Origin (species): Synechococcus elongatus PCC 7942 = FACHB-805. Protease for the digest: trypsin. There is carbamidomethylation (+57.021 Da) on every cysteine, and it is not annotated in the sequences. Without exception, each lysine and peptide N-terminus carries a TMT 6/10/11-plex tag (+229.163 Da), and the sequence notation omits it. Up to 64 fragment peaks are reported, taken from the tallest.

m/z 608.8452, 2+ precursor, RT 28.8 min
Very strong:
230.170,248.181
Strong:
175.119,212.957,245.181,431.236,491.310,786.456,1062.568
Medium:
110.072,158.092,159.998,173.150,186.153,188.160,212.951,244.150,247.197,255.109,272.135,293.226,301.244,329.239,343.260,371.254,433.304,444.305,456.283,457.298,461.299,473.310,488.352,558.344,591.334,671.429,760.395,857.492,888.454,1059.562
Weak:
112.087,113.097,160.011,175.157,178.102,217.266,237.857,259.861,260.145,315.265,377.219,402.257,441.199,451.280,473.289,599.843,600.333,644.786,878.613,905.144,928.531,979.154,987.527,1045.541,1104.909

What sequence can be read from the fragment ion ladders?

The neutral mass of the precursor (m/z 608.8452, 2+) is 1215.676 Da.

Take water plus a proton (19.018) as the start and read the y series from the C-terminus:
y1 175.119: +156.101 = R
y? 431.236: +256.117 = possibly Q + Q
y? 760.395: +329.159 = a stretch of undetermined residues
y? 888.454: +128.059 = Q
Final y -> MH+: 328.23 = V with the terminal +229.16

b ladder from the N-terminus, baseline proton = 1.007:
b1 329.239: +328.232 = V with the terminal +229.16
b2 457.298: +128.059 = Q
b3 558.344: +101.046 = T
b4 671.429: +113.085 = L/I
b5 786.456: +115.027 = D
b6 857.492: +71.036 = A
b7 928.531: +71.039 = A
Remaining mass between the last b ion and MH+ - H2O: 270.14 = maybe N + R; order not shown

Joining the ladders at b 928.531 and y 175.119: 114.04 = N

The assignment is VQTLDAANR, and calculation gives its mass as 1215.677 Da. The masses do not tell L from I, so that choice is not read from the ladders.

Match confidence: 0.99
Marked peaks: 112.087 imm R-NH3 | 158.092 y1-NH3 | 175.119 y1 | 230.170 cleaved tag | 272.135 y2-NH3 | 301.244 a1 | 329.239 b1 | 431.236 y4 | 457.298 b2 | 558.344 b3 | 599.843 p-H2O^2 | 600.333 p-NH3^2 | 671.429 b4 | 760.395 y7 | 786.456 b5 | 857.492 b6 | 888.454 y8 | 928.531 b7